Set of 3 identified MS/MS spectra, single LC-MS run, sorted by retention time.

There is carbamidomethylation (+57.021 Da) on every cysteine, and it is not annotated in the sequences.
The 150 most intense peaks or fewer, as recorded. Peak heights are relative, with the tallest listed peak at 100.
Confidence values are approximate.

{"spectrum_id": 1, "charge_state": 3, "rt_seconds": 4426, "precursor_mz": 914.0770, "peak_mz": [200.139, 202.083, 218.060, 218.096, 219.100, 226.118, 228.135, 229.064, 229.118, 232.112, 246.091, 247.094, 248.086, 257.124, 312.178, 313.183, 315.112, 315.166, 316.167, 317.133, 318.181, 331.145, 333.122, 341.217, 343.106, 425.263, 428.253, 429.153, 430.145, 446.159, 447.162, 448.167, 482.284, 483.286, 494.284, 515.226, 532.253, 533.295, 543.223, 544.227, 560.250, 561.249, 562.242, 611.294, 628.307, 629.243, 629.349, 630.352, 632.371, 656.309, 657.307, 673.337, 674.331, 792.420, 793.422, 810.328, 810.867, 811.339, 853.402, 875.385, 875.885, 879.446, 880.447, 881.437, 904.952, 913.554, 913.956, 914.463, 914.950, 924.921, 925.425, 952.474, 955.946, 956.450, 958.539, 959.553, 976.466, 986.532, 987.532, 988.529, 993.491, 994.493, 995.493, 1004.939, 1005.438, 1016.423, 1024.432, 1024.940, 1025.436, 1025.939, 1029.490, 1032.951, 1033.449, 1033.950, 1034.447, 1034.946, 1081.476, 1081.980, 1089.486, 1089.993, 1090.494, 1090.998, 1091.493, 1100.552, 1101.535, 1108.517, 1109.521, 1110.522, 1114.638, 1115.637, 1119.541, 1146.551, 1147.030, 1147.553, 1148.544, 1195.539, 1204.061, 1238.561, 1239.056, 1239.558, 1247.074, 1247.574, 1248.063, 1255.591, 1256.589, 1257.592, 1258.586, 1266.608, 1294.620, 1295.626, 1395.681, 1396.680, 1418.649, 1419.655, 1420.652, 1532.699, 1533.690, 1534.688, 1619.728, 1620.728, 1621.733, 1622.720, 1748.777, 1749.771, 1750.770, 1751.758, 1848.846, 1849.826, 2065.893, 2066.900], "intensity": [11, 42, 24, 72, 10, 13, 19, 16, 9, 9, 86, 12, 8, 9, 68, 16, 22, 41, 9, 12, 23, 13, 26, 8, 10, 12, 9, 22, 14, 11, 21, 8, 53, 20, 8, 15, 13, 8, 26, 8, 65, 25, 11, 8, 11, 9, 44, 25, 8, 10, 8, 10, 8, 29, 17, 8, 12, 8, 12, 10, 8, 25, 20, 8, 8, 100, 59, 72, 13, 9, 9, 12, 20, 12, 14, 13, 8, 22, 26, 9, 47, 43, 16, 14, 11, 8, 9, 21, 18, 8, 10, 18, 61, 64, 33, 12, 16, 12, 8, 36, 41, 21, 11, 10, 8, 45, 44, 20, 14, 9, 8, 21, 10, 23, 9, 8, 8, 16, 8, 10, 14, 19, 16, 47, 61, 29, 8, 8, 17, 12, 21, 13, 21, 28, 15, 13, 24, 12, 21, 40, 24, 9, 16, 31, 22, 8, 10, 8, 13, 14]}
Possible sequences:
1. NMSNLIGCVESN[Deamidated]YFDNSYFGIHR with an M+2 precursor | highly likely
Calculated monoisotopic mass: 2737.1901 Da
Matched intensity: 71%
Interpreted peaks:
- 312.178: y2 +HR
- 425.263: y3 +I
- 482.284: y4 +G
- 629.349: y5 +F
- 792.420: y6 +Y
- 879.446: y7 +S
- 993.491: y8 +N
- 1108.517: y9 +D
- 1255.591: y10 +F
- 628.307: y10++
- 1418.649: y11 +Y
- 1533.690: y12 +N[Deamidated]
- 1620.728: y13 +S
- 810.867: y13++
- 1749.771: y14 +E
- 875.385: y14++
- 1848.846: y15 +V
- 924.921: y15++
- 1004.939: y16++ +C
- 2065.893: y17 +G
- 1033.449: y17++
- 1089.993: y18++ +I
- 1146.551: y19++ +L
- 1247.074: y21++ +SN
- 246.091: b2 +NM
- 333.122: b3 +S
- 447.162: b4 +N
- 560.250: b5 +L
- 673.337: b6 +I
- 976.466: y8-NH3
- 1238.561: y10-NH3
- 1024.432: y17-H2O++
- 1024.940: y17-NH3++
- 1081.476: y18-NH3++
- 229.064: b2-NH3
- 315.112: b3-H2O
- 429.153: b4-H2O
- 430.145: b4-NH3
- 543.223: b5-NH3
- 656.309: b6-NH3
- 218.096: a2
- 200.139: int. NL-CO
- 202.083: int. SN
- 218.060: int. GC
- 228.135: int. NL
- 229.118: int. VE
- 315.166: int. SNL
- 318.181: int. FGI
- 331.145: int. IGC
- 428.253: int. SNLI
- 219.100: a2 iso1
- 247.094: b2 iso1
- 313.183: y2 iso1
- 316.167: int. SNL iso1
- 448.167: b4 iso1
- 483.286: y4 iso1
- 544.227: b5-NH3 iso1
- 561.249: b5 iso1
- 630.352: y5 iso1
- 657.307: b6-NH3 iso1
- 793.422: y6 iso1
- 875.885: y14++ iso1
- 880.447: y7 iso1
- 925.425: y15++ iso1
- 994.493: y8 iso1
- 995.493: y8 iso2
- 1005.438: y16++ iso1
- 1025.436: y17-NH3++ iso1
- 1025.939: y17-NH3++ iso2
- 1033.950: y17++ iso1
- 1034.447: y17++ iso2
- 1034.946: y17++ iso3
- 1081.980: y18-NH3++ iso1
- 1090.494: y18++ iso1
- 1090.998: y18++ iso2
- 1091.493: y18++ iso3
- 1109.521: y9 iso1
- 1110.522: y9 iso2
- 1239.558: y10-NH3 iso1
- 1247.574: y21++ iso1
- 1256.589: y10 iso1
- 1257.592: y10 iso2
- 1258.586: y10 iso3
- 1419.655: y11 iso1
- 1420.652: y11 iso2
- 1534.688: y12 iso1
- 1621.733: y13 iso1
- 1750.770: y14 iso1
- 1751.758: y14 iso2
- 2066.900: y17 iso1

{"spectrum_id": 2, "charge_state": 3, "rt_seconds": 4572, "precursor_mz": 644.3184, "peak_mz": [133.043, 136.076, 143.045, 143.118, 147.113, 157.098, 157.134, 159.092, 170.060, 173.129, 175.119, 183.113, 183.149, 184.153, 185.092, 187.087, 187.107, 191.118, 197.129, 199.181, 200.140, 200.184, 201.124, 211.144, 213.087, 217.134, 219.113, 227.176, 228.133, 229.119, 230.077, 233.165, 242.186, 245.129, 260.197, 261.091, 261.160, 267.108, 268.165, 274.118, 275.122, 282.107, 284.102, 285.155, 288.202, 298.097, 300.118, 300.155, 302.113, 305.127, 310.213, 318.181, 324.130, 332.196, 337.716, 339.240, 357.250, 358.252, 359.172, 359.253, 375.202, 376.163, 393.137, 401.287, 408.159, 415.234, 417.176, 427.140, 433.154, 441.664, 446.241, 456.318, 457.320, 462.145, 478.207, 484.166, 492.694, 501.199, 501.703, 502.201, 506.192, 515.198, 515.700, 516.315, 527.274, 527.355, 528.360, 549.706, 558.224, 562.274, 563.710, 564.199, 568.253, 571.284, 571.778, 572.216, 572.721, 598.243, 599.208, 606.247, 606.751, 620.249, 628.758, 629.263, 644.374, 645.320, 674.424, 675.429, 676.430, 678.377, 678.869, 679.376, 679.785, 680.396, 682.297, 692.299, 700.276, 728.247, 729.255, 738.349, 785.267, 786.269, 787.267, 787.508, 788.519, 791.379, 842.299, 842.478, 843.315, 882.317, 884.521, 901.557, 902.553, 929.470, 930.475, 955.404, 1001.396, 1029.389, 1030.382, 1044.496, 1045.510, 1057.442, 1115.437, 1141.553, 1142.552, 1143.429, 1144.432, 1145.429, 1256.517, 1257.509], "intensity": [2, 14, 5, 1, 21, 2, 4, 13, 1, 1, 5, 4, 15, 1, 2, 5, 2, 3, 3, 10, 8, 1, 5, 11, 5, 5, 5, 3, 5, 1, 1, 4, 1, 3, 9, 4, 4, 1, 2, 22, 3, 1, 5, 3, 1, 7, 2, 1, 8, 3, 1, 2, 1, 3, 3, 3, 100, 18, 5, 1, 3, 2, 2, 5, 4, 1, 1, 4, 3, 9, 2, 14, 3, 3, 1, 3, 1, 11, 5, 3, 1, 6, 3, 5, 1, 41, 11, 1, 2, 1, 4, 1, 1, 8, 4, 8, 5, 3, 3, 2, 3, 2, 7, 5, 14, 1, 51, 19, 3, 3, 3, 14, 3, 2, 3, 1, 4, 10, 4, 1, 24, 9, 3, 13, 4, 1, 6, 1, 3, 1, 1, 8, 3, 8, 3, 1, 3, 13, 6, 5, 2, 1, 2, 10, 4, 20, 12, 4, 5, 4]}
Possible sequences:
1. DWCHEGPFNLFAVPIK with an M+1 precursor | almost certain
Calculated monoisotopic mass: 1928.9243 Da
Matched intensity: 71%
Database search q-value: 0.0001
Interpreted peaks:
- 147.113: y1 +K
- 260.197: y2 +I
- 357.250: y3 +P
- 456.318: y4 +V
- 527.355: y5 +A
- 674.424: y6 +F
- 337.716: y6++
- 787.508: y7 +L
- 901.557: y8 +N
- 302.113: b2 +DW
- 462.145: b3 +C
- 599.208: b4 +H
- 728.247: b5 +E
- 785.267: b6 +G
- 393.137: b6++
- 882.317: b7 +P
- 441.664: b7++
- 1029.389: b8 +F
- 515.198: b8++
- 1143.429: b9 +N
- 572.216: b9++
- 1256.517: b10 +L
- 628.758: b10++
- 242.186: y2-H2O
- 339.240: y3-H2O
- 884.521: y8-NH3
- 284.102: b2-H2O
- 506.192: b8-H2O++
- 563.710: b9-NH3++
- 620.249: b10-NH3++
- 274.118: a2
- 1001.396: a8
- 1115.437: a9
- 183.149: int. PI-CO
- 191.118: int. FA-CO
- 197.129: int. VP
- 200.140: int. NL-CO
- 211.144: int. PI
- 217.134: int. PF-CO
- 219.113: int. FA
- 228.133: int. NL
- 233.165: int. LF-CO
- 245.129: int. PF
- 261.160: int. LF
- 267.108: int. HE
- 268.165: int. AVP
- 298.097: int. CH
- 310.213: int. VPI
- 318.181: int. FAV
- 324.130: int. HEG
- 332.196: int. LFA
- 359.172: int. PFN
- 375.202: int. FNL
- 415.234: int. FAVP
- 427.140: int. CHE
- 446.241: int. NLFA
- 133.043: imm(C(cam))
- 159.092: imm(W)
- 184.153: int. PI-CO iso1
- 275.122: a2 iso1
- 358.252: y3 iso1
- 359.253: y3 iso2
- 457.320: y4 iso1
- 515.700: b8++ iso1
- 528.360: y5 iso1
- 572.721: b9++ iso1
- 629.263: b10++ iso1
- 675.429: y6 iso1
- 676.430: y6 iso2
- 729.255: b5 iso1
- 786.269: b6 iso1
- 787.267: b6 iso2
- 902.553: y8 iso1
- 1144.432: b9 iso1
- 1145.429: b9 iso2
- 1257.509: b10 iso1

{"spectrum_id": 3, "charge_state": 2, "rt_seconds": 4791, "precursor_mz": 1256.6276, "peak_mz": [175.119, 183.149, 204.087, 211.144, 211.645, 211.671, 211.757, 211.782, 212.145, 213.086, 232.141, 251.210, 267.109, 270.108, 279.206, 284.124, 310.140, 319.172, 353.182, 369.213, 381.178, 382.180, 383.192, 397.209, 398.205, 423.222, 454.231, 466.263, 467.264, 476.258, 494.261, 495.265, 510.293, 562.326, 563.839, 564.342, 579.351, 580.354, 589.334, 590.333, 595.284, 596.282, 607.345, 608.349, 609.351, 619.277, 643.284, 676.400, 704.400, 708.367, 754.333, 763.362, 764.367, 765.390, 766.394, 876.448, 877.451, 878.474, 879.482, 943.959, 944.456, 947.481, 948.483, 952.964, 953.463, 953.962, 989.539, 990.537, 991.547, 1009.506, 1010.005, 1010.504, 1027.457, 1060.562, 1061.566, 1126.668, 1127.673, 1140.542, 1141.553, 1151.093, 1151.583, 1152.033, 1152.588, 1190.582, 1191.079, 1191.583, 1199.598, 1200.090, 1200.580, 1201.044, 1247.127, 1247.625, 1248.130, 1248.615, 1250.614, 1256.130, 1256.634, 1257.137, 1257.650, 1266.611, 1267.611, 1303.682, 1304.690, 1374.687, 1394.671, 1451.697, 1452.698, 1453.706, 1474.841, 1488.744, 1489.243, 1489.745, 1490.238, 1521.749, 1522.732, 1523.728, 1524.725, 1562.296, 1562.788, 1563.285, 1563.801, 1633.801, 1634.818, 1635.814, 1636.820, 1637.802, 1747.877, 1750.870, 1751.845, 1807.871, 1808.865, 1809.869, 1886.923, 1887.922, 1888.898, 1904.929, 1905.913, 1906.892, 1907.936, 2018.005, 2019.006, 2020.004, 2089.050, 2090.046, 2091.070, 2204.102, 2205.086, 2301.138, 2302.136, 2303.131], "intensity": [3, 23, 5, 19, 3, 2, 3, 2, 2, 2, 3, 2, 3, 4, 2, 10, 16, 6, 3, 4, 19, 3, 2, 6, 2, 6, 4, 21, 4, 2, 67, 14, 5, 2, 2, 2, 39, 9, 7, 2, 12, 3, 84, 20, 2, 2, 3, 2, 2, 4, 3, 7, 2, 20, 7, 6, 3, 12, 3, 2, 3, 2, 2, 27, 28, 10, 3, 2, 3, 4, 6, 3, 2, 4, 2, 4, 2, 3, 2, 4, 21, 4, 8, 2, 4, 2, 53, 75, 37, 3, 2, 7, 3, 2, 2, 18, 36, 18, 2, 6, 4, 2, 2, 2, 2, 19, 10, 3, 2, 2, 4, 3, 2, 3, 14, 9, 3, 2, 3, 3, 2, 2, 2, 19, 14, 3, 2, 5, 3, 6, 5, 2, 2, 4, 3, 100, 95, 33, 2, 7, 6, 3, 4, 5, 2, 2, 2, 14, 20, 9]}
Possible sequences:
1. LPPDALPGDLAGQDCILGLEFSGR with an M+1 precursor | almost certain
Calculated monoisotopic mass: 2510.2475 Da
Matched intensity: 78%
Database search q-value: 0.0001
Interpreted peaks:
- 175.119: y1 +R
- 232.141: y2 +G
- 319.172: y3 +S
- 595.284: y5 +EF
- 708.367: y6 +L
- 765.390: y7 +G
- 878.474: y8 +L
- 991.547: y9 +I
- 1151.583: y10 +C
- 1266.611: y11 +D
- 1394.671: y12 +Q
- 1451.697: y13 +G
- 1522.732: y14 +A
- 1635.814: y15 +L
- 1807.871: y17 +GD
- 1904.929: y18 +P
- 952.964: y18++
- 2018.005: y19 +L
- 1009.506: y19++
- 2089.050: y20 +A
- 2301.138: y22 +PD
- 1199.598: y23++ +P
- 211.144: b2 +LP
- 423.222: b4 +PD
- 494.261: b5 +A
- 607.345: b6 +L
- 704.400: b7 +P
- 876.448: b9 +GD
- 989.539: b10 +L
- 1060.562: b11 +A
- 1633.801: b16
- 1886.923: y18-H2O
- 943.959: y18-H2O++
- 944.456: y18-NH3++
- 1190.582: y23-H2O++
- 1191.079: y23-NH3++
- 476.258: b5-H2O
- 589.334: b6-H2O
- 183.149: a2
- 466.263: a5
- 579.351: a6
- 676.400: a7
- 1247.127: parent-H2O++
- 1247.625: parent-NH3++
- 1256.130: parent++
- 213.086: int. PD
- 270.108: int. PGD
- 284.124: int. PDA
- 310.140: int. PPD
- 381.178: int. PPDA
- 383.192: int. LPGD
- 397.209: int. PDAL
- 454.231: int. PGDLA
- 382.180: int. PPDA iso1
- 467.264: a5 iso1
- 495.265: b5 iso1
- 580.354: a6 iso1
- 590.333: b6-H2O iso1
- 596.282: y5 iso1
- 608.349: b6 iso1
- 609.351: b6 iso2
- 766.394: y7 iso1
- 877.451: b9 iso1
- 879.482: y8 iso1
- 953.463: y18++ iso1
- 953.962: y18++ iso2
- 990.537: b10 iso1
- 1010.005: y19++ iso1
- 1010.504: y19++ iso2
- 1061.566: b11 iso1
- 1152.588: y10 iso1
- 1191.583: y23-NH3++ iso1
- 1200.090: y23++ iso1
- 1248.130: parent-NH3++ iso1
- 1256.634: parent++ iso1
- 1257.137: parent++ iso2
- 1257.650: parent++ iso3
- 1267.611: y11 iso1
- 1452.698: y13 iso1
- 1453.706: y13 iso2
- 1523.728: y14 iso1
- 1524.725: y14 iso2
- 1634.818: b16 iso1
- 1636.820: y15 iso1
- 1808.865: y17 iso1
- 1809.869: y17 iso2
- 1887.922: y18-H2O iso1
- 2019.006: y19 iso1
- 2020.004: y19 iso2
- 2090.046: y20 iso1
- 2302.136: y22 iso1
- 2303.131: y22 iso2

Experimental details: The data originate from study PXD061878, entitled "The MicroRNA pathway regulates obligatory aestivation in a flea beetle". Organism: Psylliodes chrysocephalus. Proteins were subjected to digestion with trypsin. Measured on Q Exactive (HCD).